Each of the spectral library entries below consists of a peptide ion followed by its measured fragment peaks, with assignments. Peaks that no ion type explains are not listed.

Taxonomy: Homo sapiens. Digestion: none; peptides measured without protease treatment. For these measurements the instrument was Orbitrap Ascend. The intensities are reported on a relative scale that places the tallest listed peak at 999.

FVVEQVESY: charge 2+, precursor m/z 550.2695
120.081	630	imm. F
136.076	694	imm. Y
182.081	869	y1
219.150	449	a2
247.145	214	b2
269.113	758	y2
346.214	107	b3
586.286	104	b5-NH3
603.316	177	b5
625.276	280	y5
702.380	141	b6
754.338	999	y6
836.370	458	y7-NH3
Match probability: 99%

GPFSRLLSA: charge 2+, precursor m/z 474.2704
120.081	422	imm. F
127.087	263	a2
155.082	59	b2
159.077	49	y2-H2O
177.087	363	y2
545.282	131	b5
559.358	106	y5
646.387	422	y6
658.369	162	b6
743.453	132	a7
771.453	625	b7
793.457	999	y7
830.485	69	a8
858.484	262	b8
890.508	202	y8
Match probability: 99%

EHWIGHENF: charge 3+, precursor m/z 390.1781
110.071	164	imm. H
120.081	999	imm. F
159.092	33	imm. W
166.087	77	y1
249.098	367	b2-H2O
267.109	125	b2
324.132	44	int. GHE
371.674	37	b6-H2O 2+
380.681	43	b6 2+
381.151	29	int. HEN
435.179	98	b3-H2O
436.194	43	b7-H2O 2+
445.207	32	b7 2+
453.189	73	b3
623.296	58	b5
986.418	100	b8-NH3
Match probability: 99%